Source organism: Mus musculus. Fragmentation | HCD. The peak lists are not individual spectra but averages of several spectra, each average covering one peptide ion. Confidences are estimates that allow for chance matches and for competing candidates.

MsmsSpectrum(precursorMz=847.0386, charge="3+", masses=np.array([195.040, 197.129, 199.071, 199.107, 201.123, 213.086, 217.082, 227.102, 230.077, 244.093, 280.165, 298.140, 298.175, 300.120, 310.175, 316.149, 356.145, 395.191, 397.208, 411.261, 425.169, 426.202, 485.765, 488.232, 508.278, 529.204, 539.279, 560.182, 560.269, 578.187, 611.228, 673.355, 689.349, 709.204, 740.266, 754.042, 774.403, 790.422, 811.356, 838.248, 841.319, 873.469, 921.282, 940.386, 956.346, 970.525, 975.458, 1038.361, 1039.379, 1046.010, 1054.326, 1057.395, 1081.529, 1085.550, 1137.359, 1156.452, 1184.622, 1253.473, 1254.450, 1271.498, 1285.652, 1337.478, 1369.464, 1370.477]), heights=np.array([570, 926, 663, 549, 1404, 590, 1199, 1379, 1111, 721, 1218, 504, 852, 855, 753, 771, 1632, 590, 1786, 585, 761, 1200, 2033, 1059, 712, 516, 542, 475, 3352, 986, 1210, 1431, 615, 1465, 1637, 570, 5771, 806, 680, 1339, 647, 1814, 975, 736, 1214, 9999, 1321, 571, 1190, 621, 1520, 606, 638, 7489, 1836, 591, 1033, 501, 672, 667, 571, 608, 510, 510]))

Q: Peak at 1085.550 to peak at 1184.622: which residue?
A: Observed 99.072, residue mass 99.068, matched to valine (V).

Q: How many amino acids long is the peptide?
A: The peptide has 22 residues.

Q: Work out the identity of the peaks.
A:
310.175 y2
397.208 y3
199.107 y3++
560.269 y4
673.355 y5
774.403 y6
873.469 y7
970.525 y8
485.765 y8++
1085.550 y9
1184.622 y10
1285.652 y11
201.123 b2
298.175 b3
1038.361 b9
1254.450 b11
280.165 b3-H2O
940.386 b9-H3PO4
1156.452 b11-H3PO4
1337.478 b12-H2O
197.129 int PV
199.071 int TD-H2O
213.086 int DP
217.082 int TD
227.102 int PE
298.140 int DTV-H2O
316.149 int DTV
356.145 int PEE
411.261 int PVTL
709.204 int PEES[+79.9663]GE

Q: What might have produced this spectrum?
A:
#1 SLPEES[+79.9663]GEETDTVDPVTLYSYK: 0.95

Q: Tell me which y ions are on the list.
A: y2, y3, y4, y5, y6, y7, y8, y9, y10 and y11.

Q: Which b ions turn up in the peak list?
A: b2, b3, b9 and b11.

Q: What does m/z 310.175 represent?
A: Peak at m/z 310.175, assigned y2: the last 2 residues (YK), charge 1+.

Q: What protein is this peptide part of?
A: Inter-alpha-trypsin inhibitor heavy chain H2 (Itih2, Q61703), residues 55 to 76.